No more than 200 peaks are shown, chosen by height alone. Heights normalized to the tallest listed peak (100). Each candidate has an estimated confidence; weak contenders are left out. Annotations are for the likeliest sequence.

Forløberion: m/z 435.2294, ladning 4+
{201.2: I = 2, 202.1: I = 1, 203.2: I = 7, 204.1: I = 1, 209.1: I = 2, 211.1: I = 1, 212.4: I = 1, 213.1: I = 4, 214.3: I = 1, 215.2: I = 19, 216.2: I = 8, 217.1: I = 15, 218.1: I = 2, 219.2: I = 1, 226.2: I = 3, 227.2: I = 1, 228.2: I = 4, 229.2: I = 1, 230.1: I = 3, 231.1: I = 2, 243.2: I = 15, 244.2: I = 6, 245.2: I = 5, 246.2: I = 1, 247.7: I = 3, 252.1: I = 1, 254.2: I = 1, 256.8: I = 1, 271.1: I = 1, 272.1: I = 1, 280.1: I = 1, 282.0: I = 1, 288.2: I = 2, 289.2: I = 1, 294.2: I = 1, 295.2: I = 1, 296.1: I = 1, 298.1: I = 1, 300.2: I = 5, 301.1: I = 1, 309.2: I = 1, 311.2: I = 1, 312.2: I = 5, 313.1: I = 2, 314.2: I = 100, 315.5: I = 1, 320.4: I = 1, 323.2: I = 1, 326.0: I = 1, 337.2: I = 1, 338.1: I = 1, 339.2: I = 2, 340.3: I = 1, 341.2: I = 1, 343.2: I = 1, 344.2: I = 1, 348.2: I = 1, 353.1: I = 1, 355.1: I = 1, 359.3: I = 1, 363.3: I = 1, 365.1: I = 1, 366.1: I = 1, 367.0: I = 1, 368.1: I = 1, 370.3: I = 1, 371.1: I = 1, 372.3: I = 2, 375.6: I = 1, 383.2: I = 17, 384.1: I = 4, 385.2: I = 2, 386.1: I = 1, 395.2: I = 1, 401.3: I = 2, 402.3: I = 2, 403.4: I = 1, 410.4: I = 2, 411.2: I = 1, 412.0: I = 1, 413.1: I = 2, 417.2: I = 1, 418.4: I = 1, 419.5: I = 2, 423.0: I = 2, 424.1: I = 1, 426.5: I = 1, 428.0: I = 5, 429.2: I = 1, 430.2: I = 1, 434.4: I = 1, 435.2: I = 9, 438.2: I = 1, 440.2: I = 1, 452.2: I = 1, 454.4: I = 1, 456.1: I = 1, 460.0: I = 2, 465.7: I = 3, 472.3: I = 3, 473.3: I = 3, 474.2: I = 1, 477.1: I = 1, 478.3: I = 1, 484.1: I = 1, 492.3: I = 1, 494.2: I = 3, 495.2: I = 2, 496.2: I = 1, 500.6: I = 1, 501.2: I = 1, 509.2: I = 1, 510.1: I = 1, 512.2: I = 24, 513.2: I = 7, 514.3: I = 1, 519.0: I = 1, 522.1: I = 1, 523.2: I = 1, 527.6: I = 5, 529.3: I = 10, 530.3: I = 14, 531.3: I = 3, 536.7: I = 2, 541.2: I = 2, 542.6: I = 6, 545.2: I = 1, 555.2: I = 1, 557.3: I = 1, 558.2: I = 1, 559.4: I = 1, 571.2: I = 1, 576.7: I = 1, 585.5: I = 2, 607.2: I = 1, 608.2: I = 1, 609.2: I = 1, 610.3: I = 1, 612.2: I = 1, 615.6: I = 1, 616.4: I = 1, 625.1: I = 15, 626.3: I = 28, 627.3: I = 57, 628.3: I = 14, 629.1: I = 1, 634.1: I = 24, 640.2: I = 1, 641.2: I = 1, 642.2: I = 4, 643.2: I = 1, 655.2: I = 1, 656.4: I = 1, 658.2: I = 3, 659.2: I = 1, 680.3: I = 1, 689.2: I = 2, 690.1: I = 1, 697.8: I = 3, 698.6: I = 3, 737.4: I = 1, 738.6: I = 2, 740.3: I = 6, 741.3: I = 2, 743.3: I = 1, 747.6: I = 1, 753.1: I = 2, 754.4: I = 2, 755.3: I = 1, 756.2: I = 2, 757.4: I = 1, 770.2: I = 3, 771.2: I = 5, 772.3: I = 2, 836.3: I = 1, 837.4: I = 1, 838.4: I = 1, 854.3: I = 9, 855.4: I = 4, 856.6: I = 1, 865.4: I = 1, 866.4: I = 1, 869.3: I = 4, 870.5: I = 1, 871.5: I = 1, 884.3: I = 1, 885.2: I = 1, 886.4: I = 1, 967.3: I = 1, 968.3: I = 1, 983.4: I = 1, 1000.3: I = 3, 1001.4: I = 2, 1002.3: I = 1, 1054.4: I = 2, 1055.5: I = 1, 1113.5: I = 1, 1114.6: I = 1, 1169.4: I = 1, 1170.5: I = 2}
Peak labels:
312.2,y2
383.2,y3
512.2,y4
740.3,y6
854.3,y7
1054.4,y9
527.6,y9^2+
634.1,y11^2+
697.8,y12^2+
472.3,b4
494.2,y4-H2O
217.1,a2
384.1,y3 13C
513.2,y4 13C
741.3,y6 13C
855.4,y7 13C
1055.5,y9 13C
Leading candidate: IMVKPDSINDLEAHR 99%
Elemental formula: C74H124N22O24S | Bonds covered: 8 of 14 | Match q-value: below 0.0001 | Observed mass: 1736.888 Da | Residues the ladder does not order: I1-V3, P5-D6, S7-I8, D10-L11, H14-R15

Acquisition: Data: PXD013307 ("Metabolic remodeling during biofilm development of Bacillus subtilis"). The sample comes from Bacillus subtilis subsp. subtilis NCIB 3610 = ATCC 6051 = DSM 10. Sample details: strain: NCIB 3610; material: pellicle biofilm cells; time: 28 h. Digestion of the proteins employed trypsin. Fragmentation by HCD. Fragment masses are of low resolution, good to about 0.5 m/z.